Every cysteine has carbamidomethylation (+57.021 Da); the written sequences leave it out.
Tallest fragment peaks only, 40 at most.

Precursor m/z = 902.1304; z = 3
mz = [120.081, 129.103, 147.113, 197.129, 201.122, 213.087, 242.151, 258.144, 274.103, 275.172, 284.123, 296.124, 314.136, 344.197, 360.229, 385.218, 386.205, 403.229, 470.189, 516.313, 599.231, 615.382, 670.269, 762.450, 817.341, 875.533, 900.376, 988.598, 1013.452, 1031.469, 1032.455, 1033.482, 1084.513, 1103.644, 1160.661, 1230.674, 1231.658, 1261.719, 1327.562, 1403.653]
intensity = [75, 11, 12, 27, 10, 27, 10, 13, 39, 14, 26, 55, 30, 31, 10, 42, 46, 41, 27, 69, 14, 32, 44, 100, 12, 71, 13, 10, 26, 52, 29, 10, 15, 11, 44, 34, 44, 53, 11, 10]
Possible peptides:
- ITFPGEADEAPDTVTGDIIFVLQQK (confidence 0.90)
Formula: C122H190N28O41; Calculated monoisotopic mass: 2703.3643 Da; Precursor mass error: +1.9 ppm; Backbone bonds with an ion: 11 of 24; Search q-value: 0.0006; Order taken from the database: I1-A10, P11-V14, D17-I18
Fragment assignments:
147.113 → y1
275.172 → y2
403.229 → y3
516.313 → y4
615.382 → y5
762.450 → y6
875.533 → y7
1103.644 → y9
1160.661 → y10
1261.719 → y11
1031.469 → b10
129.103 → y1-H2O
258.144 → y2-NH3
385.218 → y3-H2O
386.205 → y3-NH3
197.129 → b2-H2O
344.197 → b3-H2O
1013.452 → b10-H2O
201.122 → int TV
213.087 → int PD
242.151 → int LQ
274.103 → int TGD
284.123 → int PGE
296.124 → int PDT-H2O
314.136 → int PDT
360.229 → int IFV
470.189 → int PGEAD
599.231 → int PGEADE
120.081 → Imm-F

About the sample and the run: Cleavage enzyme: trypsin. Run on Q Exactive.